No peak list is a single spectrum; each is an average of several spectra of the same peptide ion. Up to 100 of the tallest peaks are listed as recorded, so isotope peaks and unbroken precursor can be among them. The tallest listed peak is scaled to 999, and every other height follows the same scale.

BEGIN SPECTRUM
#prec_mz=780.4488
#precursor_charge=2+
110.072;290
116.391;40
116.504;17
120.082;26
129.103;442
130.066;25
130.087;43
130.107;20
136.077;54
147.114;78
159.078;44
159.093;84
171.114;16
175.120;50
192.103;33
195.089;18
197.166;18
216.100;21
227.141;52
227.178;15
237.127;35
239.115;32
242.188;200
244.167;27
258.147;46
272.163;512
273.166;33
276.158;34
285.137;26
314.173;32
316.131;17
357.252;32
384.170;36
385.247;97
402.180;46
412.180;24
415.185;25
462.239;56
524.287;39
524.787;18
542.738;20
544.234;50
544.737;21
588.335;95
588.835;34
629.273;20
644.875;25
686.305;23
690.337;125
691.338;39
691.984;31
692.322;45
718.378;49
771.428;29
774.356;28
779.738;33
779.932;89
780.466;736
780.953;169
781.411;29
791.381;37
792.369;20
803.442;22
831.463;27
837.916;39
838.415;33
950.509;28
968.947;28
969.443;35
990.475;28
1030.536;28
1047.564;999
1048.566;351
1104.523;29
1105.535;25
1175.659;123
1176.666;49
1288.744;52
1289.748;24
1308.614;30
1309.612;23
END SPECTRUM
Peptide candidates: {"SAILKPFLQTATNR": 0.99}
Modified residues: none
Theoretical neutral mass: 1558.8831 Da
Backbone bonds with an ion: 7 of 13
Fragment matches: y9 (1047.564) | b3 (272.163) | y9 isotope (1048.566) | internal-LK (242.188) | y10 (1175.659) | b4 (385.247) | y10^2 (588.335) | y11 (1288.744) | y1 (175.120) | y10 isotope (1176.666) | b2 (159.078) | y9^2 (524.287) | y10^2 isotope (588.835) | b3 isotope (273.166) | a4 (357.252) | y9-NH3 (1030.536) | y8 (950.509) | a3 (244.167) | imm(F) (120.082) | y11^2 (644.875) | y11 isotope (1289.748) | y7 (803.442) | internal-TN (216.100) | y9^2 isotope (524.787) | internal-IL (227.178)

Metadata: The sample analysed here came from Escherichia coli. The peptide ions were fragmented by HCD.